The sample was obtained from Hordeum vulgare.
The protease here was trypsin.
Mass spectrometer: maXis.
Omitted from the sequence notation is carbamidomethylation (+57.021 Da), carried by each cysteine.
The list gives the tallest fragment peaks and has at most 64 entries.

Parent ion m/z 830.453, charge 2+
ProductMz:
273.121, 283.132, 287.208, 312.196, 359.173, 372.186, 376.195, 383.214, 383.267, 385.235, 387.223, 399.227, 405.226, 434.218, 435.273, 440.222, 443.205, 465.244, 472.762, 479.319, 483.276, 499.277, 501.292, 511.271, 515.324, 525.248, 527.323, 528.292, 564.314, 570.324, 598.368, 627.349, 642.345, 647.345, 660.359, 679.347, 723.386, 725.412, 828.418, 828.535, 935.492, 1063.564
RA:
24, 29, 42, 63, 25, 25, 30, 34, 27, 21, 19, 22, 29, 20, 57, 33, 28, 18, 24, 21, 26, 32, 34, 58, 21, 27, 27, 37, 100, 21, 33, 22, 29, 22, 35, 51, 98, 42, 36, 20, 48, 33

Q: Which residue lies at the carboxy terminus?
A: R = arginine.

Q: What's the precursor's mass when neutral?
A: 1658.891 Da, the result of (m/z minus 1.00728) times 2.

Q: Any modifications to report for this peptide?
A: None.

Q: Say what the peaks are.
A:
y3 435.273
y4 564.314
y5 679.347
y7 935.492
y8 1063.564
y11++ 723.386
b3 312.196
b6 725.412
int(PVW) 383.214
int(WQQ) 443.205
int(PVWQ) 511.271

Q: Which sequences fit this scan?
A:
  TLPVWQQKDEFLR, confident, 99%

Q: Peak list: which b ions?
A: b3 and b6.

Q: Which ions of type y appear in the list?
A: y3, y4, y5, y7, y8 and y11.

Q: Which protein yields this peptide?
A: RNA helicase (LOC123448799, A0A8I6XQD1), residues 63 to 75.

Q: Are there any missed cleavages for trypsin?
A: Uncut after K8; total 1.